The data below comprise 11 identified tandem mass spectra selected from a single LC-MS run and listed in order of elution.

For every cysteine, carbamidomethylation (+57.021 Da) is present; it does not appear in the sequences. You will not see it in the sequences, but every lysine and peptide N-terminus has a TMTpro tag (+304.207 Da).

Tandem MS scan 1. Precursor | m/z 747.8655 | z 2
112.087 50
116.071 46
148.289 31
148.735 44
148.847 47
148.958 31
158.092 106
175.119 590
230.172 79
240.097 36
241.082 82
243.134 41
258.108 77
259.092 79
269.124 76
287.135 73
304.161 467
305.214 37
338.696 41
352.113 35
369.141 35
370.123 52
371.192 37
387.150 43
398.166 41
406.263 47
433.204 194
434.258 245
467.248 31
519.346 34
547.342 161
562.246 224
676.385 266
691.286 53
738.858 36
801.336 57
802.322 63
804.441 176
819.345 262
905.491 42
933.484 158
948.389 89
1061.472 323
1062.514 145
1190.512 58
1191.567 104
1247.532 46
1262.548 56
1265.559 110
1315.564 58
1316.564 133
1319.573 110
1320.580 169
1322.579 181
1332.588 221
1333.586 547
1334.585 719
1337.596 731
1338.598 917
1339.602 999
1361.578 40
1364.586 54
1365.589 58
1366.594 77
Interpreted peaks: y1 +R (175.119), y2 +E (304.161), y3 +E (433.204), y4 +E (562.246), y5 +E (691.286), y6 +Q (819.345), y7 +E (948.389), y8 +L (1061.472), b1 +E (434.258), b2 +L (547.342), b3 +E (676.385), b4 +Q (804.441), b5 +E (933.484), b7 +EE (1191.567), y1-NH3 (158.092), y2-NH3 (287.135), y6-H2O (801.336), y6-NH3 (802.322), a1 (406.263), a2 (519.346), a5 (905.491), prec-H2O++ (738.858), EQE-H2O internal (369.141), LEQ internal (371.192), EQE internal (387.150), immonium R-NH3 (112.087), whole tag (305.214)
Peptide matches:
  ELEQEEEER [confident]
Chemical formula: C55[13C]7H100N14[15N]2O26; Calculated monoisotopic mass: 1493.7170 Da; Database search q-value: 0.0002

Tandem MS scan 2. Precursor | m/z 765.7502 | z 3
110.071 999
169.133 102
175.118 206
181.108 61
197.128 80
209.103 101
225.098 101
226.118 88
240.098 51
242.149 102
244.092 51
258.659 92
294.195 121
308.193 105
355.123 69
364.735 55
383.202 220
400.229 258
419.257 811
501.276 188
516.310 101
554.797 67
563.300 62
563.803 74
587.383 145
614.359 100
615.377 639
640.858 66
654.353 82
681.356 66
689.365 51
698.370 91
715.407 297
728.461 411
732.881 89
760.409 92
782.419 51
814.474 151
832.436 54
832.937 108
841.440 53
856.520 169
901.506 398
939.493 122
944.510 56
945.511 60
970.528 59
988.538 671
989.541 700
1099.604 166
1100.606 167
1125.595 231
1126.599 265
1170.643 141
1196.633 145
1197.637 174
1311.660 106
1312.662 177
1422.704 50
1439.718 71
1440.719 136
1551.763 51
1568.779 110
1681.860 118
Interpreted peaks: y1 +R (175.118), y3 +PQ (400.229), y4 +T (501.276), y5 +I (614.359), y6 +T (715.407), y7 +V (814.474), y8 +S (901.506), y9 +S (988.538), y10 +H (1125.595), y10++ (563.300), y11 +A (1196.633), y12 +D (1311.660), y13 +Q (1439.718), b1 +N (419.257), b2 +P (516.310), b3 +V (615.377), b4 +L (728.461), b5 +Q (856.520), b7 +QD (1099.604), b8 +A (1170.643), b9++ +H (654.353), b13++ (841.440), y3-NH3 (383.202), y9-H2O (970.528), y13-NH3 (1422.704), b13-H2O++ (832.436), a3 (587.383), PV-CO internal (169.133), AH-CO internal (181.108), PV internal (197.128), AH internal (209.103), HS internal (225.098), PQ internal (226.118), LQ internal (242.149), QD internal (244.092), PVLQQD internal (681.356), immonium H (110.071), y10++ M+1 (563.803), b13-H2O++ M+1 (832.937), y9 M+1 (989.541), b7 M+1 (1100.606), y10 M+1 (1126.599), y11 M+1 (1197.637)
Peptide matches:
  NPVLQQDAHSSVTITPQR [confident]
Chemical formula: C92[13C]7H164N28[15N]2O32; Calculated monoisotopic mass: 2294.2303 Da; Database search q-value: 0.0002

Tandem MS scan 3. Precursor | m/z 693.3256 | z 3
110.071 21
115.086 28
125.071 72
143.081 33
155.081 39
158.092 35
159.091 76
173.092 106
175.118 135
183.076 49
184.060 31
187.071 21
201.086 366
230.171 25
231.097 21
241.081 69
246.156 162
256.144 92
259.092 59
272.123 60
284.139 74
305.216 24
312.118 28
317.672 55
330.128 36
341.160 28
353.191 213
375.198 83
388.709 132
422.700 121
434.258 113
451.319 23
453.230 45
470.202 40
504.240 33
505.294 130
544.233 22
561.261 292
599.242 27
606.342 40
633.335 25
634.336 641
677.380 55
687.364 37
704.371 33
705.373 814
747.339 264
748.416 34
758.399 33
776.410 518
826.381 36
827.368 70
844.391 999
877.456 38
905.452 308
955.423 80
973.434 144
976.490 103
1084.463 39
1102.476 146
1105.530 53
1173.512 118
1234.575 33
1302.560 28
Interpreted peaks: y1 +R (175.118), y2 +A (246.156), y3 +E (375.198), y4 +E (504.240), y5 +G (561.261), y6 +W (747.339), y7 +P (844.391), y7++ (422.700), y8 +E (973.434), y9 +E (1102.476), y10 +A (1173.512), y11 +E (1302.560), b1 +E (434.258), b2 +A (505.294), b3 +E (634.336), b4 +A (705.373), b5 +A (776.410), b6 +E (905.452), b7 +A (976.490), b8 +E (1105.530), b9 +E (1234.575), y1-NH3 (158.092), y5-NH3 (544.233), y7-H2O (826.381), y7-NH3 (827.368), y8-H2O (955.423), y9-H2O (1084.463), b4-H2O (687.364), b5-H2O (758.399), a3 (606.342), a4 (677.380), a5 (748.416), a6 (877.456), AA-CO internal (115.086), AA internal (143.081), AE-CO internal (173.092), AE-H2O internal (183.076), GE internal (187.071), AE internal (201.086), EE-CO internal (231.097), EE-H2O internal (241.081), PW-CO internal (256.144), EE internal (259.092), AEA internal (272.123), PW internal (284.139), EAE-H2O internal (312.118), EAE internal (330.128), PWG internal (341.160), EPWG internal (470.202), PWGEE internal (599.242), immonium W (159.091), whole tag (305.216)
Peptide matches:
  EAEAAEAEEPWGEEAR [confident]
Chemical formula: C82[13C]7H133N21[15N]2O34; Calculated monoisotopic mass: 2076.9561 Da; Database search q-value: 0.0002

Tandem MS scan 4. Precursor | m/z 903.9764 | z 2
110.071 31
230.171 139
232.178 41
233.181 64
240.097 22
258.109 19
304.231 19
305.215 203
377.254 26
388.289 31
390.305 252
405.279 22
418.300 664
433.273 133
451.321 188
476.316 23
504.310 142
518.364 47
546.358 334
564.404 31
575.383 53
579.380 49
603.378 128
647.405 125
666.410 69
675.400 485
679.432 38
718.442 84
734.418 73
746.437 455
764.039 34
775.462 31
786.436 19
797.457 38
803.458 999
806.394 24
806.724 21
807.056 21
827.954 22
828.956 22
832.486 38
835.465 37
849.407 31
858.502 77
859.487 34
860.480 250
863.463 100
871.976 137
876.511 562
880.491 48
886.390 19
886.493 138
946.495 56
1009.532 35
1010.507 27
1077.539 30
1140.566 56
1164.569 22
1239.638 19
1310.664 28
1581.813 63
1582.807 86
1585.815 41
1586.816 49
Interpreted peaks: y1 +K (451.321), y2 +Q (579.380), y3 +S (666.410), y4 +M (797.457), b1 +Q (433.273), b2 +A (504.310), b3 +V (603.378), b4 +M (734.418), b5 +E (863.463), b6 +M[Oxidation] (1010.507), y5-CH4SO (880.491), y6-CH4SO (1009.532), y7-CH4SO (1140.566), y8-CH4SO (1239.638), b6-CH4SO (946.495), b7-CH4SO (1077.539), b8-CH4SO (1164.569), a1 (405.279), a2 (476.316), a3 (575.383), a5 (835.465), prec-CH4SO++ (871.976), whole tag (305.215)
Peptide matches:
  QAVMEM[Oxidation]MSQK [fairly confident]
Chemical formula: C63[13C]14H133N15[15N]4O23S3; Calculated monoisotopic mass: 1805.9335 Da; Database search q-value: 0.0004

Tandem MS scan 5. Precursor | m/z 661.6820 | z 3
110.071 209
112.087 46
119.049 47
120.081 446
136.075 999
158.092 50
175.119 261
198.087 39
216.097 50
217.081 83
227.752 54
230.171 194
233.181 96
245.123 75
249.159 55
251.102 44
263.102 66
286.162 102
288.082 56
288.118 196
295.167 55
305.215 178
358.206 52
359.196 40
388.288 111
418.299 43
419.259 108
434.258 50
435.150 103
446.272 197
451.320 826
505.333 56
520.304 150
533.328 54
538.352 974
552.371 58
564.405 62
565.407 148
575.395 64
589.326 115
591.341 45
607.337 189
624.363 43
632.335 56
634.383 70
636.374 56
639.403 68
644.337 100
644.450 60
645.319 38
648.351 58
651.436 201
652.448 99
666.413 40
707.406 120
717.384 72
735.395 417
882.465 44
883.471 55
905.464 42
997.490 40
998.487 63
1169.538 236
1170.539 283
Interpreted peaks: y1 +K (451.320), y2 +S (538.352), y3 +I (651.436), b1 +N (419.259), b2 +T (520.304), b3 +S (607.337), b4 +Q (735.395), b5 +F (882.465), b6 +D (997.490), b8 +GD (1169.538), b3-H2O (589.326), b4-H2O (717.384), SQ-H2O internal (198.087), SQ internal (216.097), FD internal (263.102), DGD internal (288.082), FDGD internal (435.150), immonium F (120.081), immonium Y (136.075), whole tag (305.215), b8 M+1 (1170.539)
Peptide matches:
  NTSQFDGDYISK [confident]
Chemical formula: C75[13C]14H137N17[15N]4O29; Calculated monoisotopic mass: 1982.0242 Da; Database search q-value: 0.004

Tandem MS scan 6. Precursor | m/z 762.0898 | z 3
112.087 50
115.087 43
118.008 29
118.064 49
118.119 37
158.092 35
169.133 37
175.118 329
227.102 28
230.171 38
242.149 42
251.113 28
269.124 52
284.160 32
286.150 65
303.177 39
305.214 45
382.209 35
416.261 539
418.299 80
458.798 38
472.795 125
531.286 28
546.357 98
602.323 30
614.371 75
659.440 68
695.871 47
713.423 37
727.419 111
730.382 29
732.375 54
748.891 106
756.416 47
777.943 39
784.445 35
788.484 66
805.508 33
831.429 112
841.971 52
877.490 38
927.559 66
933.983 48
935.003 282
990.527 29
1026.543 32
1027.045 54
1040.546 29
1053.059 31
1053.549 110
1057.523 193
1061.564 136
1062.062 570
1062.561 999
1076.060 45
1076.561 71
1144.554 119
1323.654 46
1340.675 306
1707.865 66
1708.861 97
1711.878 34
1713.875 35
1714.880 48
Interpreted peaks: y1 +R (175.118), y2 +Q (303.177), y3 +L (416.261), y4 +D (531.286), y5 +A (602.323), y6 +Q (730.382), y7 +T (831.429), y9 +PE (1057.523), y10 +S (1144.554), y12 +PV (1340.675), y13++ +R (748.891), y16++ +QLE (933.983), b1 +L (418.299), b2 +Q (546.357), b3 +L (659.440), b4 +E (788.484), b5++ +R (472.795), b8++ +PVS (614.371), b10++ +PE (727.419), b11++ +T (777.943), b12++ +Q (841.971), b13++ +A (877.490), b14++ +D (935.003), y1-NH3 (158.092), y2-NH3 (286.150), y12-NH3 (1323.654), b5-NH3 (927.559), prec-NH3+++ (756.416), PE internal (227.102), QL internal (242.149), PVS internal (284.160), immonium R-NH3 (112.087), whole tag (305.214)
Peptide matches:
  LQLERPVSPETQADLQR [confident]
Chemical formula: C92[13C]7H167N27[15N]2O32; Calculated monoisotopic mass: 2283.2507 Da; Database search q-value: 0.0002

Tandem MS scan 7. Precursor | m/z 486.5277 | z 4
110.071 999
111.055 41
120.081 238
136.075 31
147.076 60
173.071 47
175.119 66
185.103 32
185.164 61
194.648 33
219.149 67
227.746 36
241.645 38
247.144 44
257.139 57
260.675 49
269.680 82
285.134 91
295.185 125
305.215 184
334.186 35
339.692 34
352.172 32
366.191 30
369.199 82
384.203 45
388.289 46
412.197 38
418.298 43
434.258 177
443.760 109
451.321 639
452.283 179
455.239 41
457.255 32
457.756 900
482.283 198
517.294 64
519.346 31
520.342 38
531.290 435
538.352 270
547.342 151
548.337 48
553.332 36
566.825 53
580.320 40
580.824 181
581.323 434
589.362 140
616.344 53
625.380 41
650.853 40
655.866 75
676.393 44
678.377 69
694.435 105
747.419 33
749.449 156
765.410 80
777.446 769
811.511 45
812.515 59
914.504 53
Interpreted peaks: y1 +K (451.321), y2 +S (538.352), y2++ (269.680), y3 +S (625.380), b1 +F (452.283), b2 +E (581.323), b3 +P (678.377), b4 +V (777.446), b5 +H (914.504), b5++ (457.756), b6++ +F (531.290), b7++ +V (580.824), b8++ +A (616.344), y2-H2O (520.342), y2-H2O++ (260.675), b9-H2O++ (650.853), a2 (553.332), a4 (749.449), FV-CO internal (219.149), FV internal (247.144), HF-CO internal (257.139), HF internal (285.134), PVH internal (334.186), VHF internal (384.203), HFVA internal (455.239), PVHFV internal (580.320), immonium H (110.071), immonium F (120.081), whole tag (305.215)
Peptide matches:
  FEPVHFVASSSK [confident]
Chemical formula: C78[13C]14H141N17[15N]4O24; Calculated monoisotopic mass: 1942.0809 Da; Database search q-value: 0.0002

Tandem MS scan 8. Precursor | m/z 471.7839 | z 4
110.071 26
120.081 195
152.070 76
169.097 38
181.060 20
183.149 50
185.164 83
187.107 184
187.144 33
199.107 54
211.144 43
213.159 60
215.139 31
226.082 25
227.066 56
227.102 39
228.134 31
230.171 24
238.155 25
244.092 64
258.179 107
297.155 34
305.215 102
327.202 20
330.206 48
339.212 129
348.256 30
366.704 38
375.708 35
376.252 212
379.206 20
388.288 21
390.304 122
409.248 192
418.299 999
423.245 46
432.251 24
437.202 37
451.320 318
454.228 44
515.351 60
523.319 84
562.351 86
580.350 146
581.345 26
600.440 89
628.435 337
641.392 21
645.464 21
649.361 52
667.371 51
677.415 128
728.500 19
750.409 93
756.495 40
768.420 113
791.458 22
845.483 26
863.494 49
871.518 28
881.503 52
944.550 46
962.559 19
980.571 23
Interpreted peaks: y1 +K (451.320), y3 +PE (677.415), y3++ (339.212), y4 +N (791.458), b1 +A (376.252), b2 +F (523.319), b4 +GS (667.371), b5 +T (768.420), b6 +I (881.503), b7 +V (980.571), y2-H2O (562.351), y3-H2O++ (330.206), b4-H2O (649.361), b5-H2O (750.409), b6-H2O (863.494), b7-H2O (962.559), a1 (348.256), VIN internal (327.202), INPE internal (454.228), immonium F (120.081), whole tag (305.215)
Peptide matches:
  AFGSTIVINPEK [confident]
Chemical formula: C74[13C]14H144N16[15N]4O24; Calculated monoisotopic mass: 1883.1013 Da; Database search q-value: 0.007

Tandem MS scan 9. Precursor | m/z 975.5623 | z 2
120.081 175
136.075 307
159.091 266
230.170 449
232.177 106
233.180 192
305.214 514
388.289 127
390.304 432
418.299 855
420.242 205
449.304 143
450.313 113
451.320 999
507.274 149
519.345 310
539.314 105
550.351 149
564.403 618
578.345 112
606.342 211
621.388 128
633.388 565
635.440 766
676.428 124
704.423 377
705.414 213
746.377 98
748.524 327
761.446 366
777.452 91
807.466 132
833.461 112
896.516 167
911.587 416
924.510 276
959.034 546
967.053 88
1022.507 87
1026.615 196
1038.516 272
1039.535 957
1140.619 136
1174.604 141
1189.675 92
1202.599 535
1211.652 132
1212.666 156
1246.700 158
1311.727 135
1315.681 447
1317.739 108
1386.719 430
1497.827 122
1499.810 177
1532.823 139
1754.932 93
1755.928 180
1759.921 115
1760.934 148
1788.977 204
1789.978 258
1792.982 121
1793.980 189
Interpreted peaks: y1 +K (451.320), y2 +L (564.403), y3 +A (635.440), y4 +L (748.524), y5 +Y (911.587), y6 +D (1026.615), y7 +Y (1189.675), y8 +G (1246.700), y9 +A (1317.739), y11 +TN (1532.823), b1 +L (418.299), b2 +T (519.345), b3 +N (633.388), b4 +A (704.423), b5 +G (761.446), b6 +Y (924.510), b7 +D (1039.535), b8 +Y (1202.599), b9 +L (1315.681), b10 +A (1386.719), b11 +L (1499.810), b7-NH3 (1022.507), a1 (390.304), a4 (676.428), a6 (896.516), a8 (1174.604), prec-NH3++ (967.053), immonium Y (136.075), whole tag (305.214)
Peptide matches:
  LTNAGYDYLALK [confident]
Chemical formula: C78[13C]14H146N16[15N]4O25; Calculated monoisotopic mass: 1949.1119 Da; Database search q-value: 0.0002

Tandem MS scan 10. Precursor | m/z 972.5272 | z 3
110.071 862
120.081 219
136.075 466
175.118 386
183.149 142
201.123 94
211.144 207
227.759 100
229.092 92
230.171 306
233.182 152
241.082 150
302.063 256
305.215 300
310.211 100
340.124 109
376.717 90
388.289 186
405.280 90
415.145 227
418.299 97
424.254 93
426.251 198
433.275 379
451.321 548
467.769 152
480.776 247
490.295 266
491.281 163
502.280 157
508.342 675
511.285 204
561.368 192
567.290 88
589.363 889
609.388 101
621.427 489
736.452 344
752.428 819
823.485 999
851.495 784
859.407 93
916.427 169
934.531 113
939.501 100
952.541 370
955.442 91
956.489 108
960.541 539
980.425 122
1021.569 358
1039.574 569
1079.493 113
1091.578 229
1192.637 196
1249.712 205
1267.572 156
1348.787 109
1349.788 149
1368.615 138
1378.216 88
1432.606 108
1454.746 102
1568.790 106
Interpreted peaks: y1 +K (451.321), y2 +G (508.342), y3 +L (621.427), y4 +D (736.452), y5 +S (823.485), y6 +H (960.541), y6++ (480.776), y7 +M (1091.578), y8 +T (1192.637), b1 +Q (433.275), b2 +G (490.295), b3 +V (589.363), b4 +Y (752.428), b5 +V (851.495), b6 +T (952.541), b7 +S (1039.574), b9 +PL (1249.712), b10 +V (1348.787), b6-H2O (934.531), b7-H2O (1021.569), a1 (405.280), a3 (561.368), PL-CO internal (183.149), VT internal (201.123), PL internal (211.144), NN internal (229.092), PLV internal (310.211), HSD internal (340.124), PLVN internal (424.254), immonium H (110.071), immonium F (120.081), immonium Y (136.075), whole tag (305.215), b10 M+1 (1349.788)
Peptide matches:
  QGVYVTSPLVNNFTMHSDLGK [confident]
Chemical formula: C118[13C]14H209N29[15N]4O38S; Calculated monoisotopic mass: 2914.5508 Da; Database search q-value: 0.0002

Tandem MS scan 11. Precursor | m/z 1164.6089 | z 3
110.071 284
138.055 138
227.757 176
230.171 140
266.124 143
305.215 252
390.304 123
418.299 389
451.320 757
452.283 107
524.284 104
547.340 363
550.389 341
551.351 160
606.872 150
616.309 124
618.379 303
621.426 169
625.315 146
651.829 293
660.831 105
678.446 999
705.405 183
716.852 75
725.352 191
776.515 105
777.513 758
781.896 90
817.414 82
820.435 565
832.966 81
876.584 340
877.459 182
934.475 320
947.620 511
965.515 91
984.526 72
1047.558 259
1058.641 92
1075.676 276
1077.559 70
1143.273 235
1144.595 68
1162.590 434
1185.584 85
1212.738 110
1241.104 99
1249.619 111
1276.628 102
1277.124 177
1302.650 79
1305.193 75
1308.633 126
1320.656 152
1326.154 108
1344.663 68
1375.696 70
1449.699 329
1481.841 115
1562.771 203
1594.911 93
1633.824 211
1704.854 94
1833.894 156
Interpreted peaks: y1 +K (451.320), y2 +V (550.389), y3 +A (621.426), y4 +G (678.446), y5 +V (777.513), y6 +V (876.584), y7 +A (947.620), y8 +Q (1075.676), y9 +H (1212.738), y9++ (606.872), y16++ (965.515), b1 +L (418.299), b2 +E (547.340), b3 +A (618.379), b4 +S (705.405), b5 +D (820.435), b6 +G (877.459), b7 +G (934.475), b8 +L (1047.558), b9 +D (1162.590), b10 +S (1249.619), b11 +A (1320.656), b12 +E (1449.699), b13 +L (1562.771), b14 +A (1633.824), b15 +A (1704.854), b16 +E (1833.894), b23++ (1308.633), y8-NH3 (1058.641), y12-CH4SO (1481.841), b11-H2O (1302.650), a1 (390.304), prec-CH4SO+++ (1143.273), HQ internal (266.124), immonium H (110.071), whole tag (305.215)
Peptide matches:
  LEASDGGLDSAELAAELGM[Oxidation]EHQAVVGAVK [confident]
Chemical formula: C137[13C]14H249N35[15N]4O52S; Calculated monoisotopic mass: 3490.8111 Da; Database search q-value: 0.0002

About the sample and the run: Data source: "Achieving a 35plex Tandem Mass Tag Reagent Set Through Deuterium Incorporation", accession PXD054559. Species of origin: Homo sapiens. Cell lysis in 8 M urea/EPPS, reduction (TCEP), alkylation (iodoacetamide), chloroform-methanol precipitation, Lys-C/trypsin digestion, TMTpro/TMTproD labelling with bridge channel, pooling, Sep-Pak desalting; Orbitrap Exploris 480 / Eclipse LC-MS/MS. The sample: material: cells. The enzyme used for digestion was trypsin. The fragmentation method was HCD.